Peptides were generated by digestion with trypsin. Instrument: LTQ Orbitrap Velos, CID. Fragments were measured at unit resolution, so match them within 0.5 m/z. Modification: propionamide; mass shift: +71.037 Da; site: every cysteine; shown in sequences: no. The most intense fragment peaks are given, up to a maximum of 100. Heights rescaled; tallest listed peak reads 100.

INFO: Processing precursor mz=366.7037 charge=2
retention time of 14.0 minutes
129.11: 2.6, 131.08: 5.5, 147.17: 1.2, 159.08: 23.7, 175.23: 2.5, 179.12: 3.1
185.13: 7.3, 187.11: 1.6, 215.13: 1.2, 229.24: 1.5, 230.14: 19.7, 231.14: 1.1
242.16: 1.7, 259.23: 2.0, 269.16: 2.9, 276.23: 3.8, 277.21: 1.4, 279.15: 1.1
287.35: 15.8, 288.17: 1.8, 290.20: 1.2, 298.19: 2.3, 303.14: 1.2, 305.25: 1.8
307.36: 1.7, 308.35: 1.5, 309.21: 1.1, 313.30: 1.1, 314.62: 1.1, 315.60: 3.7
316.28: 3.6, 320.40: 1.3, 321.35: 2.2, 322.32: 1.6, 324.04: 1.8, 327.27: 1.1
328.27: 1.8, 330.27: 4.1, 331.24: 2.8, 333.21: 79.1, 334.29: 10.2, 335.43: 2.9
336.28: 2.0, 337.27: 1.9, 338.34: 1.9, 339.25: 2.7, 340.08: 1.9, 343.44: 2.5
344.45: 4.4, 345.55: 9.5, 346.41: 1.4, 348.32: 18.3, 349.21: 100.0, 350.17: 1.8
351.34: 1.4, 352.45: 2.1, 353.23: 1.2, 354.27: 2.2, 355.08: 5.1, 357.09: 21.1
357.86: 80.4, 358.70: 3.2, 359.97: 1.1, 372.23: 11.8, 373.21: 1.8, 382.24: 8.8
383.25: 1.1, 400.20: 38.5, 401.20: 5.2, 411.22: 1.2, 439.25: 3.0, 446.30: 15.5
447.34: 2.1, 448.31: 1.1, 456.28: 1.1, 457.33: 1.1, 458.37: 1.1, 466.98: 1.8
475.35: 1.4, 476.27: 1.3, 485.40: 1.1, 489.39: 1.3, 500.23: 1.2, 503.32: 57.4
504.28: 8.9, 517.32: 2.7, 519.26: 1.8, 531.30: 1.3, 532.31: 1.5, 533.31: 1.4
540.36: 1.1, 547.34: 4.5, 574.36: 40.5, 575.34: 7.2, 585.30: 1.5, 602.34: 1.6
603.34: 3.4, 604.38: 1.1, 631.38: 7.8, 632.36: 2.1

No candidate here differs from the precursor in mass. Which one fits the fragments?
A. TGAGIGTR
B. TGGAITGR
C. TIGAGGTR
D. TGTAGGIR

A, i.e. TGAGIGTR. The b and y ions that match come to 13 for A, 11 for B, 11 for C and 9 for D.

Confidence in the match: 0.99
Explained peaks:
ion	m/z
a2	131.08
b2	159.08
y1	175.23
b3	230.14
b4-H2O	269.16
y2	276.23
y3	333.21
precursor-H2O++	357.86
a5	372.23
b5-H2O	382.24
b5-H2O isotope	383.25
b5	400.20
b5 isotope	401.20
b6-H2O	439.25
y4	446.30
y4 isotope	447.34
y5	503.32
y5 isotope	504.28
y6	574.36
y6 isotope	575.34
y7	631.38
y7 isotope	632.36